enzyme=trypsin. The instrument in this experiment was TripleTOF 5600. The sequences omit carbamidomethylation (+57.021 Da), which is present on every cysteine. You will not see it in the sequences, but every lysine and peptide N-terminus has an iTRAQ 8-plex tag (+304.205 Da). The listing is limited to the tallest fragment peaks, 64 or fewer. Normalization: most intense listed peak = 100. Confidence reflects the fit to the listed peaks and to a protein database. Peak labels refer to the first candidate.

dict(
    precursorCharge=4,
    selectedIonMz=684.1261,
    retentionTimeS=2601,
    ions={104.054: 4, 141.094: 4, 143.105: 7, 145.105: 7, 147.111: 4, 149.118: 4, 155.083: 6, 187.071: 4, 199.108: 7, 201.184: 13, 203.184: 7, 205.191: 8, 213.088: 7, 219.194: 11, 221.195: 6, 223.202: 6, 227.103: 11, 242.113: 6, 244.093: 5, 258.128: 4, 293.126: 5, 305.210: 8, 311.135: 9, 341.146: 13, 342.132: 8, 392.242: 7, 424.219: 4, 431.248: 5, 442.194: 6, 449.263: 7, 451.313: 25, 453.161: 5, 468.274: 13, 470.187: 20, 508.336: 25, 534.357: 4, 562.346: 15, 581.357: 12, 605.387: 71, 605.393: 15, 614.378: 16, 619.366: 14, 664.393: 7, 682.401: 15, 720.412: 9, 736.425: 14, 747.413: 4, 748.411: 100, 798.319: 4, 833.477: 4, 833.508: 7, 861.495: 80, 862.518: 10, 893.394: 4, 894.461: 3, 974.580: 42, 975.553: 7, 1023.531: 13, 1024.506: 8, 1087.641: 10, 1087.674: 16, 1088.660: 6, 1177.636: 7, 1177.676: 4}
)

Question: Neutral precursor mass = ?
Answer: Result 2732.475 Da; calc: (m/z − 1.00728) × 4.

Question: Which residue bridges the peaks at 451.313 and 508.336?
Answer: Subtraction gives 57.023, which matches the residue mass of glycine (G) (57.021).

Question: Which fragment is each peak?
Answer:
* 748.411 = b5
* 861.495 = b6
* 974.580 = b7
* 508.336 = y2
* 451.313 = y1
* 470.187 = int. PENE
* 1087.674 = b8
* 605.393 = y3
* 562.346 = b3
* 736.425 = y4
* 619.366 = b4
* 341.146 = int. PEN
* 227.103 = int. PE
* 720.412 = a5
* 305.210 = whole tag
* 392.242 = b1
* 449.263 = b2
* 199.108 = int. PE-CO
* 1177.636 = y9
* 242.113 = int. PGS
* 244.093 = int. EN
* 431.248 = b2-H2O
* 187.071 = int. GE
* 534.357 = a3
* 104.054 = imm M

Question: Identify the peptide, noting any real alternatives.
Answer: SGLGELILPENEPGSSIMPGK
Probability correct: 99%

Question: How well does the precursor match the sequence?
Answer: Theory gives m/z 684.1293; the error is then -4.6 ppm.

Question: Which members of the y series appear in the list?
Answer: y1, y2, y3, y4 and y9.